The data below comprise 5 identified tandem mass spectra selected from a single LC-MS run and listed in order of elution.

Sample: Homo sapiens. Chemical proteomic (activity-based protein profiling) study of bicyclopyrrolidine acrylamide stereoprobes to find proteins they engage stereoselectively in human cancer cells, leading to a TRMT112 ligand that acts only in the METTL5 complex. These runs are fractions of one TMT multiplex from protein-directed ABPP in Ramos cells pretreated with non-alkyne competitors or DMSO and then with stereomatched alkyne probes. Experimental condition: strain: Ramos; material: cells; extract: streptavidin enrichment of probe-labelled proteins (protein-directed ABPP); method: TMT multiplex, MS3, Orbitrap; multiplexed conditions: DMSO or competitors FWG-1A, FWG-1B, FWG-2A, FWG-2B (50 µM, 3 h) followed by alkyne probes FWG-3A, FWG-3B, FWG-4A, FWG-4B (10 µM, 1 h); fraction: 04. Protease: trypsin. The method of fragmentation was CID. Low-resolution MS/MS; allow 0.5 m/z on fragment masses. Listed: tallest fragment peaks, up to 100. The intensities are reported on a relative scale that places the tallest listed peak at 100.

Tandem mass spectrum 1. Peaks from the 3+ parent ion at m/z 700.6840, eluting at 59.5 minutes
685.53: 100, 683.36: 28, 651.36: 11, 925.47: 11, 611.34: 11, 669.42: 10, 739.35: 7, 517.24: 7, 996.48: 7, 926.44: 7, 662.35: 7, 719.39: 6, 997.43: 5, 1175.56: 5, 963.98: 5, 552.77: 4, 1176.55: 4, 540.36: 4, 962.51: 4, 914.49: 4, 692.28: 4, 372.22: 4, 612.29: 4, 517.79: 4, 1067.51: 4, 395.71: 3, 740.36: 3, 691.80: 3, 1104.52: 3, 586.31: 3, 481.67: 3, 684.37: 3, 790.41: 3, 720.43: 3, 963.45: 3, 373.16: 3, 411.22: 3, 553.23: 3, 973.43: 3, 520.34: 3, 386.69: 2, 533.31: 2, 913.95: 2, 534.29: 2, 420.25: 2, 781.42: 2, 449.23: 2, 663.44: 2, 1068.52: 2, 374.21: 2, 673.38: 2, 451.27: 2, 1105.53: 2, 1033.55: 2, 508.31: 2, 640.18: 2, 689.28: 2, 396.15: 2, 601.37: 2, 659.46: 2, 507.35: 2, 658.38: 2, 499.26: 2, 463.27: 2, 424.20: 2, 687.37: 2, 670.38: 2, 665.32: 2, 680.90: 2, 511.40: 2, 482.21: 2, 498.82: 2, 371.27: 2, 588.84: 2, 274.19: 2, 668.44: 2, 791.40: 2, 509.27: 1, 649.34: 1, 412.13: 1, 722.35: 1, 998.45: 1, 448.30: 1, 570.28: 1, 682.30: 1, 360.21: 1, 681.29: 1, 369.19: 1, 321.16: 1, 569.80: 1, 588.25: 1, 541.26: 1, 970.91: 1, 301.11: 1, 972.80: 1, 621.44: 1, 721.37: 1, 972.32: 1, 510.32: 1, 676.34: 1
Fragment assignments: 411.22 (y3), 540.36 (y4), 611.34 (y5), 739.35 (y6), 925.47 (y7), 996.48 (y8), 1067.51 (y9), 420.25 (b1), 533.31 (b2), 662.35 (b3), 719.39 (b4), 790.41 (b5), 962.51 (b7), 1104.52 (b9), 552.77 (b9^2+), 1175.56 (b10), 913.95 (b15^2+), 541.26 (y4 isotope), 612.29 (y5 isotope), 663.44 (b3 isotope), 720.43 (b4 isotope), 740.36 (y6 isotope), 791.40 (b5 isotope), 926.44 (y7 isotope), 997.43 (y8 isotope), 1068.52 (y9 isotope), 1105.53 (b9 isotope), 1176.55 (b10 isotope)
Suggested sequence: (tmtpro)-DLEGAGDAAAWQAEHVR
Match probability: 99%

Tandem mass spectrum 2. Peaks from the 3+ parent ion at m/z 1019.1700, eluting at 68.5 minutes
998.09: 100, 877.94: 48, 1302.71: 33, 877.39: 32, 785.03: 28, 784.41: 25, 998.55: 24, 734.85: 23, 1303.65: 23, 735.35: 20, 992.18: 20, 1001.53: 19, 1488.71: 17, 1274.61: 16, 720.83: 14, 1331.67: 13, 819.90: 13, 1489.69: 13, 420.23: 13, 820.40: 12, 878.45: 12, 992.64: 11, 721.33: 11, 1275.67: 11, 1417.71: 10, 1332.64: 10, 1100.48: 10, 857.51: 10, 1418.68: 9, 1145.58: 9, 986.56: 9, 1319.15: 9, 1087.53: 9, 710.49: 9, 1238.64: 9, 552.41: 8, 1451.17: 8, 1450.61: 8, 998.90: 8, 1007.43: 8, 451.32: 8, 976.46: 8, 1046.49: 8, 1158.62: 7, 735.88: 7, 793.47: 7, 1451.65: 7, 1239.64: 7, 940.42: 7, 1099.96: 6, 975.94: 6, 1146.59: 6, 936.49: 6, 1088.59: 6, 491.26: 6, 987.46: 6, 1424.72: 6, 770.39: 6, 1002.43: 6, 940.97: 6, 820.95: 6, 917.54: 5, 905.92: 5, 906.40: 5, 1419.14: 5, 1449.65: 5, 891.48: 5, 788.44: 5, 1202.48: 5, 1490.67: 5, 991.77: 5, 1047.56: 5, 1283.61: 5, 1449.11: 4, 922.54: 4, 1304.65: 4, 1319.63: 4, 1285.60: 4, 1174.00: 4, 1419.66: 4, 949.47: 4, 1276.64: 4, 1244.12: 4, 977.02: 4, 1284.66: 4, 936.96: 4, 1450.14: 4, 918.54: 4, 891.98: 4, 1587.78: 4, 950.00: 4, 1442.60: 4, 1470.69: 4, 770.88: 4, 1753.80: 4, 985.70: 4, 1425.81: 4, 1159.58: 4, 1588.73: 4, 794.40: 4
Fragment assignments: 451.32 (y1), 552.41 (y2), 710.49 (y4), 857.51 (y5), 986.56 (y6), 1087.53 (y7), 1158.62 (y8), 1302.71 (y10), 1417.71 (y11), 1488.71 (y12), 1587.78 (y13), 891.48 (y15^2+), 420.23 (b1), 491.26 (b2), 788.44 (b5), 917.54 (b6), 1046.49 (b7), 1145.58 (b8), 1274.61 (b9), 1331.67 (b10), 734.85 (b11^2+), 784.41 (b12^2+), 819.90 (b13^2+), 1753.80 (b14), 877.39 (b14^2+), 905.92 (b15^2+), 949.47 (b16^2+), 1100.48 (b19^2+), 1285.60 (y10-17), 1470.69 (y12-18), 770.39 (b5-18), 918.54 (b6 isotope), 987.46 (y6 isotope), 1047.56 (b7 isotope), 1088.59 (y7 isotope), 1146.59 (b8 isotope), 1159.58 (y8 isotope), 1275.67 (b9 isotope), 1303.65 (y10 isotope), 1332.64 (b10 isotope), 1418.68 (y11 isotope), 1489.69 (y12 isotope), 1588.73 (y13 isotope)
Suggested sequence: (tmtpro)-DAPSLEEVEGHVADGSATEM(ox)GTTK(tmtpro)
Match probability: 99%

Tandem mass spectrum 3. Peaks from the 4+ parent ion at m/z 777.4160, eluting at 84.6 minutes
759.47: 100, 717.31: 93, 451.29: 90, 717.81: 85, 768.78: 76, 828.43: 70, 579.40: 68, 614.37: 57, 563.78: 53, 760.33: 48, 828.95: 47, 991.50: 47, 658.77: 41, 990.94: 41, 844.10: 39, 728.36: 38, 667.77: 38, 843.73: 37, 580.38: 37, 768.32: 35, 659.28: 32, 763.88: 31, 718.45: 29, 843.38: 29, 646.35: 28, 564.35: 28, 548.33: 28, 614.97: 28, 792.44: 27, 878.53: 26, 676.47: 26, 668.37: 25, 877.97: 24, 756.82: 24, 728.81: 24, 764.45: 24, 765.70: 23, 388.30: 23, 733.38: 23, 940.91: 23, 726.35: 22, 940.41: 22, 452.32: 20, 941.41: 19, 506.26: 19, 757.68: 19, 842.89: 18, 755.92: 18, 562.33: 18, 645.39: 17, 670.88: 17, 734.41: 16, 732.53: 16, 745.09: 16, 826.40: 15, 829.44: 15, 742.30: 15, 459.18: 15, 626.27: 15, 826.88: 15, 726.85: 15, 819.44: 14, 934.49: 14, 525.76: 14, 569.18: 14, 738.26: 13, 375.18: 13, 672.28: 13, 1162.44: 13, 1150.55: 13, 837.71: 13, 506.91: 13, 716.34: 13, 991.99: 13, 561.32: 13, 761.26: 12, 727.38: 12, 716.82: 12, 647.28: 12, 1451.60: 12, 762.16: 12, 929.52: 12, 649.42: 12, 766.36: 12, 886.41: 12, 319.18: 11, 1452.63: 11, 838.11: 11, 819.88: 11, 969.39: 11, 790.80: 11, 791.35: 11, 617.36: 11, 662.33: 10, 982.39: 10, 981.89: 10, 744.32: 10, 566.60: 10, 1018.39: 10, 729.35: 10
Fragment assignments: 451.29 (y1), 579.40 (y2), 563.78 (y4^2+), 614.37 (y5^2+), 728.36 (y7^2+), 763.88 (y8^2+), 828.43 (y9^2+), 877.97 (y10^2+), 768.32 (y15^3+), 676.47 (b3), 934.49 (b5), 1150.55 (b7), 1451.60 (b10), 726.35 (b10^2+), 790.80 (b11^2+), 826.40 (b12^2+), 940.41 (b14^2+), 990.94 (b15^2+), 561.32 (y2-18), 562.33 (y2-17), 667.77 (b9-18^2+), 717.31 (b10-18^2+), 452.32 (y1 isotope), 1452.63 (b10 isotope)
Suggested sequence: (tmtpro)-EIEEESETTVEADLTDK(tmtpro)QK(tmtpro)
Match probability: 99%

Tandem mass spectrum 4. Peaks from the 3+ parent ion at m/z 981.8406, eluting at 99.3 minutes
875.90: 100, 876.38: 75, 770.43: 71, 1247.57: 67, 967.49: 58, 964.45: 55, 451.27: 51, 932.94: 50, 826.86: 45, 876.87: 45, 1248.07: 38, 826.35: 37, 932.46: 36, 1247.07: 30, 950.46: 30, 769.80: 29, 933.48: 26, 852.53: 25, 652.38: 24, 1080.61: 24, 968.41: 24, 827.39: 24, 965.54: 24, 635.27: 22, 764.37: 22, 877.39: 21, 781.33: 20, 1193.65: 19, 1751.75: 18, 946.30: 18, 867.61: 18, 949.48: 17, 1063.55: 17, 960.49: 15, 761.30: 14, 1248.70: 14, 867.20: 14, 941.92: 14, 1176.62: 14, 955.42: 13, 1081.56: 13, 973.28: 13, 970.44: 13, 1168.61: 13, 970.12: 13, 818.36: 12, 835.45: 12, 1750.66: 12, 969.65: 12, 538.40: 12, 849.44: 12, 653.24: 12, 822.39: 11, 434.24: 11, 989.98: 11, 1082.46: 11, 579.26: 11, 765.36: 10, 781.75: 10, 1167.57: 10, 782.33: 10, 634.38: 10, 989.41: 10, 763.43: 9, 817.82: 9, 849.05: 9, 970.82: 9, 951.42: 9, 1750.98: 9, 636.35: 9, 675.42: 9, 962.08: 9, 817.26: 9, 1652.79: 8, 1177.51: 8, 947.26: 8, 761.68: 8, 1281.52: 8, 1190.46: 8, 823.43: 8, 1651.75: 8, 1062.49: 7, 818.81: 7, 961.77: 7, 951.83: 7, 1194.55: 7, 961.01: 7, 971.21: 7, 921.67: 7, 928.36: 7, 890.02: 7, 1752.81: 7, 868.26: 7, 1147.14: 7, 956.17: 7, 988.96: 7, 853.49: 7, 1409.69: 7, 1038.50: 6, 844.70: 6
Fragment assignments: 451.27 (y1), 538.40 (y2), 652.38 (y3), 781.33 (y4), 852.53 (y5), 967.49 (y6), 1080.61 (y7), 1193.65 (y8), 434.24 (b1), 675.42 (b3), 822.39 (b4), 1038.50 (b6), 1167.57 (b7), 1281.52 (b8), 1409.69 (b9), 769.80 (b10^2+), 1651.75 (b11), 826.86 (b11^2+), 1750.98 (b12), 875.90 (b12^2+), 932.94 (b13^2+), 988.96 (b14^2+), 1247.57 (b19^2+), 634.38 (y3-18), 763.43 (y4-18), 764.37 (y4-17), 835.45 (y5-17), 949.48 (y6-18), 950.46 (y6-17), 1062.49 (y7-18), 1063.55 (y7-17), 1176.62 (y8-17), 653.24 (y3 isotope), 765.36 (y4-17 isotope), 823.43 (b4 isotope), 853.49 (y5 isotope), 951.42 (y6-17 isotope), 968.41 (y6 isotope), 1081.56 (y7 isotope), 1177.51 (y8-17 isotope), 1652.79 (b11 isotope)
Suggested sequence: (tmtpro)-ELQM(ox)SEENQELVILDAENSK(tmtpro)
Match probability: 99%

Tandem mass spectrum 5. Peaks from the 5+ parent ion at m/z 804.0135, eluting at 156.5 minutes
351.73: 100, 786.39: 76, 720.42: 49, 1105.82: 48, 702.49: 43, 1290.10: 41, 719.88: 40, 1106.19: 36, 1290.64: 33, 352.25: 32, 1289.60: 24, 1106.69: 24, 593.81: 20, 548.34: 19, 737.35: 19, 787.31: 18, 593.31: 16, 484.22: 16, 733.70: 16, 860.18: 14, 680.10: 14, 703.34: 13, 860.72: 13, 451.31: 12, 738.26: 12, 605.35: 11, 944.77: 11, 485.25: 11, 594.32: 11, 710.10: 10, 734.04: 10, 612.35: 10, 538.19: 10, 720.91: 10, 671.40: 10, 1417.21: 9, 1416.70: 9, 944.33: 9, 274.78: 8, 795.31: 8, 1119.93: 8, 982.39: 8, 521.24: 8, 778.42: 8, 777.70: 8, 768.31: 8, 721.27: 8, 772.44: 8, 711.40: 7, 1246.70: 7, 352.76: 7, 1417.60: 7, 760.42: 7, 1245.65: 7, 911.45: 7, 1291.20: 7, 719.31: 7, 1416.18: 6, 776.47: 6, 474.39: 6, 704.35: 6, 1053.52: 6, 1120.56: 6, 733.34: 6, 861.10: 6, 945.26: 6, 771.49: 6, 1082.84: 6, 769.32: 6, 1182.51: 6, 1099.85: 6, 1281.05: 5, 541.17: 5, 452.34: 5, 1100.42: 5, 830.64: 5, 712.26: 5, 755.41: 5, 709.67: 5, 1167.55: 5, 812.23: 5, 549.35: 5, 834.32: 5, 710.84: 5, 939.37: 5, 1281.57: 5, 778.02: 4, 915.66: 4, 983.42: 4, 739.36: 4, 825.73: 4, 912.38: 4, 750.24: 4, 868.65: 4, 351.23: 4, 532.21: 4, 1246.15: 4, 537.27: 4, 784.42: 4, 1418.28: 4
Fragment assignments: 451.31 (y1), 548.34 (y2), 274.78 (y2^2+), 605.35 (y3), 702.49 (y4), 351.73 (y4^2+), 830.64 (y6), 944.77 (y7), 593.31 (y10^2+), 671.40 (y12^2+), 719.88 (y13^2+), 541.17 (b6), 612.35 (b7), 812.23 (b9), 911.45 (b10), 982.39 (b11), 1053.52 (b12), 1290.10 (b23^2+), 1416.70 (b26^2+), 452.34 (y1 isotope), 549.35 (y2 isotope), 703.34 (y4 isotope), 912.38 (b10 isotope), 983.42 (b11 isotope)
Suggested sequence: (ac)-AAGVEAAAEVAATEIK(tmtpro)M(ox)EEESGAPGVPSGNGAPGPK(tmtpro)
Match probability: 99%